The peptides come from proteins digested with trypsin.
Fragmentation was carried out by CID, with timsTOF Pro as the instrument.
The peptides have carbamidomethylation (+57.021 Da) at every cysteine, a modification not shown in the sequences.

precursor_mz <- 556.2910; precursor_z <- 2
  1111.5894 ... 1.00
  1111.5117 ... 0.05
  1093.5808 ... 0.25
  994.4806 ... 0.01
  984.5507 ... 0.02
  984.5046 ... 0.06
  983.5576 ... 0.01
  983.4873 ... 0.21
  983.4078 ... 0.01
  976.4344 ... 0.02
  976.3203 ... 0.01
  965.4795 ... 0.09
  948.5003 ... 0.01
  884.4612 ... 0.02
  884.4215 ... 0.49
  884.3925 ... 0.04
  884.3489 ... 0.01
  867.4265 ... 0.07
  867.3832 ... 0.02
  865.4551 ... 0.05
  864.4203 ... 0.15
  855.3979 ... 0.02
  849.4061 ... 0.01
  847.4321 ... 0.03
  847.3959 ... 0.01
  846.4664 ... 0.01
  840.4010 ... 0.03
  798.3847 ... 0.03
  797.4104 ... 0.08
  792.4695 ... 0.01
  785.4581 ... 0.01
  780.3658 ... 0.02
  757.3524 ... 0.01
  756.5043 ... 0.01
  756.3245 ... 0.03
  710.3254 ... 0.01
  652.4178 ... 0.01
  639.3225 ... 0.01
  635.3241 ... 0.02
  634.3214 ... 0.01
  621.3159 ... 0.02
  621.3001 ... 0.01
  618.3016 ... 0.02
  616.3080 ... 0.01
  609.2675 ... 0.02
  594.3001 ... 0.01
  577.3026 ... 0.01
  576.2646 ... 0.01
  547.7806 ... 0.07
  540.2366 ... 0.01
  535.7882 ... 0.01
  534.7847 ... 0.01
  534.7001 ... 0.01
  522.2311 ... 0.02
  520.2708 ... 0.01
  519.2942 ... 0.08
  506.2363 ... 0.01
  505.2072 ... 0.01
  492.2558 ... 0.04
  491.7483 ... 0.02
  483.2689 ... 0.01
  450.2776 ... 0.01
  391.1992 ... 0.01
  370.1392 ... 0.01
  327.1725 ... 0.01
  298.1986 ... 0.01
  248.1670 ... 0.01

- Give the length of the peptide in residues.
  The peptide has 9 residues.

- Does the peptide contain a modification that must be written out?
  No, nothing to report.

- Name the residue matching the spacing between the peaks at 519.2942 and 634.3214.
  It works out to 115.0272, which fits aspartate (D) (residue mass 115.0269).

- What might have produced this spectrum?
  - KVSYDRDTK	0.99

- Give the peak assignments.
  519.29,y4
547.78,prec-NH3^2+
616.31,y5-H2O
634.32,y5
780.37,y6-NH3
847.40,b7-NH3
884.42,y7
965.48,b8
983.49,y8
1111.59,prec

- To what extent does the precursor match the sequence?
  Taking 556.2907 as the calculated m/z, the error equals +0.5 ppm.

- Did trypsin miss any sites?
  Yes, 2; the enzyme did not cut after K1 and R6.